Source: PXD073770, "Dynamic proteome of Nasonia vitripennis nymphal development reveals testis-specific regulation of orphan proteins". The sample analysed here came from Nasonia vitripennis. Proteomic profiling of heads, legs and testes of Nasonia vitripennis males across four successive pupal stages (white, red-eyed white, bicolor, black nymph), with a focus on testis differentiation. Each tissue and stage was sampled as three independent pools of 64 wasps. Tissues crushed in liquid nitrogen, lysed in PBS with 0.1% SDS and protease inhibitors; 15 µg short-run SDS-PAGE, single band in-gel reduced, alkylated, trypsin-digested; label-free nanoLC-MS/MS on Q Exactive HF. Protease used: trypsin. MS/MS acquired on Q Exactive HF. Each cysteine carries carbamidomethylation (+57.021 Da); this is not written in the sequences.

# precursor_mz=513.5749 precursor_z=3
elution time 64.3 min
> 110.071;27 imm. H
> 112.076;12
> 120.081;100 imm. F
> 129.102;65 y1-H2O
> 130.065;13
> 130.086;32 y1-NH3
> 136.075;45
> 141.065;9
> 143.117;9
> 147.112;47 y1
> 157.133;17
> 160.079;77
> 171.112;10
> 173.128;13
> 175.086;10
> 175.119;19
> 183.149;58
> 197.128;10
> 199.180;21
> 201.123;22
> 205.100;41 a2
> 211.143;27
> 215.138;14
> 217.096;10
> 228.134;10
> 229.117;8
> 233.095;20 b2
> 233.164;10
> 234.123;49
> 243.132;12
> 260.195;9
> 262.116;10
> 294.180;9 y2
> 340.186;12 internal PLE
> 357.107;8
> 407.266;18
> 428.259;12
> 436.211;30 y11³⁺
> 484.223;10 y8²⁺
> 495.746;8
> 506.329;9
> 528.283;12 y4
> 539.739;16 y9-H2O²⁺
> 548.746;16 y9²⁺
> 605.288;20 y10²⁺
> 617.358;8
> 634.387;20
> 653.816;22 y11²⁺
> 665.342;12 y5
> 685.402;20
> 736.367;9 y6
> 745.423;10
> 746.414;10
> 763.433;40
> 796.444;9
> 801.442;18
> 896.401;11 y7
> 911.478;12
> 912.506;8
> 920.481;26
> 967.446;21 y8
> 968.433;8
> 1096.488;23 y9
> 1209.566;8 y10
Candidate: MTPLEACAHSFFK - 99%
Mods: only the fixed ones
Chemical formula: C69H103N17O19S2
Precursor mass error: -1.9 ppm
Share of listed intensity explained: 43%
Bond coverage: 10 of 12
Source protein: Protein kinase domain-containing protein (100117808, A0A7M7M2H8)
Apparently also in the isolation window: NFEQVFLK/2 at m/z 512.78, with y2 260.195, b2 262.116, y3 407.266, y4 506.329, y5 634.387, y6 763.433